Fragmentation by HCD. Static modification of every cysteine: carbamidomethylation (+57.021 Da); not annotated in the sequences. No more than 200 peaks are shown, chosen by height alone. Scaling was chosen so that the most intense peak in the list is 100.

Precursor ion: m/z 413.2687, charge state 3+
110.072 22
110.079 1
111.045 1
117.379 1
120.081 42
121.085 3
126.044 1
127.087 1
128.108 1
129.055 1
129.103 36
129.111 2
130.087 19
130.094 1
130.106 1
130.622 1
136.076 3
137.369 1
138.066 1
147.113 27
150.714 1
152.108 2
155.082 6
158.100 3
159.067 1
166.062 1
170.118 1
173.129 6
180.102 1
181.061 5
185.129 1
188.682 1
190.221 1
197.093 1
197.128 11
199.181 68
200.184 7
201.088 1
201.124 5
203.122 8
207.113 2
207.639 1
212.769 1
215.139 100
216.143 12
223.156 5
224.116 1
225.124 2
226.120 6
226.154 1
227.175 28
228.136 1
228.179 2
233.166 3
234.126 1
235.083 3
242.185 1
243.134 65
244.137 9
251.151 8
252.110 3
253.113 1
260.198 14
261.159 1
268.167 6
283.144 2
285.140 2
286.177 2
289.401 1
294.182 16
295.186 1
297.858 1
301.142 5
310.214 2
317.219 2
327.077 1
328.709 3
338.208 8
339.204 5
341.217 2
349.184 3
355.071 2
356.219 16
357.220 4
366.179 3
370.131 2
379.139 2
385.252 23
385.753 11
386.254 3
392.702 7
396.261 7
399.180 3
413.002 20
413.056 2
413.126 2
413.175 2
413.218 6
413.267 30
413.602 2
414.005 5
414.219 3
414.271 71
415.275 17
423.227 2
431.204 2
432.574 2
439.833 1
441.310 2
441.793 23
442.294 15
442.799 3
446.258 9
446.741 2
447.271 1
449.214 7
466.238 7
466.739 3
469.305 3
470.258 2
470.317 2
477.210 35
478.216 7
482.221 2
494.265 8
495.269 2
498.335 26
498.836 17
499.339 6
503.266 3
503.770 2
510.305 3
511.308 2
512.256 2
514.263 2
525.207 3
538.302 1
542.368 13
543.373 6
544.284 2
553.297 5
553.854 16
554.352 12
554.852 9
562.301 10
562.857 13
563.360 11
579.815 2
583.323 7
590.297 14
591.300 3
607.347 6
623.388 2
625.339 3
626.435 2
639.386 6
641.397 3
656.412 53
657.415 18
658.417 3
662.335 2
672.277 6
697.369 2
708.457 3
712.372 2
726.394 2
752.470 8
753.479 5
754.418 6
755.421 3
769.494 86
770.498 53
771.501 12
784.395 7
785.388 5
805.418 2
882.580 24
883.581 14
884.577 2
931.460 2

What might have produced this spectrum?
1. LELILNKPGLK (confidence 0.99)

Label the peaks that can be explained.
127.087 → int. PG-CO
129.103 → y1-H2O
130.087 → y1-NH3
147.113 → y1
155.082 → int. PG
199.181 → int. LI-CO
200.184 → int. LI-CO isotope
207.639 → y4(2+)
215.139 → a2
216.143 → a2 isotope
225.124 → b2-H2O
226.154 → int. KP
227.175 → int. LI
228.136 → int. LN
228.179 → int. LI isotope
242.185 → y2-H2O
243.134 → b2
244.137 → b2 isotope
260.198 → y2
268.167 → int. PGL
317.219 → y3
328.709 → y6(2+)
338.208 → b3-H2O
341.217 → int. ILN
356.219 → b3
357.220 → b3 isotope
385.252 → y7(2+)
385.753 → y7(2+) isotope
386.254 → y7(2+) 2nd isotope
396.261 → y4-H2O
413.267 → precursor(3+)
413.602 → precursor(3+) isotope
441.310 → a4
441.793 → y8(2+)
442.294 → y8(2+) isotope
442.799 → y8(2+) 2nd isotope
469.305 → b4
498.335 → y9(2+)
498.836 → y9(2+) isotope
499.339 → y9(2+) 2nd isotope
542.368 → y5
543.373 → y5 isotope
553.854 → y10-H2O(2+)
554.352 → y10-H2O(2+) isotope
554.852 → y10-H2O(2+) 2nd isotope
562.857 → y10(2+)
563.360 → y10(2+) isotope
639.386 → y6-NH3
656.412 → y6
657.415 → y6 isotope
658.417 → y6 2nd isotope
752.470 → y7-NH3
753.479 → y7-NH3 isotope
769.494 → y7
770.498 → y7 isotope
771.501 → y7 2nd isotope
882.580 → y8
883.581 → y8 isotope
884.577 → y8 2nd isotope